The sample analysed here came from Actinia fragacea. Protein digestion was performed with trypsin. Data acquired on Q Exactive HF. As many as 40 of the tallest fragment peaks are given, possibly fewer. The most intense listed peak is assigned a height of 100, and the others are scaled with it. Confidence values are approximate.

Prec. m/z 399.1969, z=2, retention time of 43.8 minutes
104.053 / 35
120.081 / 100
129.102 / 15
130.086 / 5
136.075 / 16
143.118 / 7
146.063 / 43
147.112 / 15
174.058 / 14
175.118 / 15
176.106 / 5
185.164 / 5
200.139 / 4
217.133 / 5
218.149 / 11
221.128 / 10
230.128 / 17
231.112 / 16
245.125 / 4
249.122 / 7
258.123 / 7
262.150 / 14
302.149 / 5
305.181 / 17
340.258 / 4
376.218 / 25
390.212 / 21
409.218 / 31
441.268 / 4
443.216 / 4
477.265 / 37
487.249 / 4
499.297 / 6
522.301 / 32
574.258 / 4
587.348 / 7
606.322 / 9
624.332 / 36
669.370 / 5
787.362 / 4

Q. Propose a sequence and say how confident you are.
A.
  (ac)-MFTASAK [high]

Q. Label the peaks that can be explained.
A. imm(F) (120.081); a1 (146.063); y5 (477.265); y6 (624.332); imm(M) (104.053); y4 (376.218); y5-H2O 2+ (230.128); y3 (305.181); int. FT-H2O (231.112); y1-H2O (129.102); y1 (147.112); b1 (174.058); y2 (218.149); int. FT-CO (221.128); y6-H2O (606.322); int. FT (249.122); y1-NH3 (130.086); y2-H2O (200.139)

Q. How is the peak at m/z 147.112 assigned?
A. Ion: y1. m/z: 147.112. Corresponds to the last residue (K), charge 1+.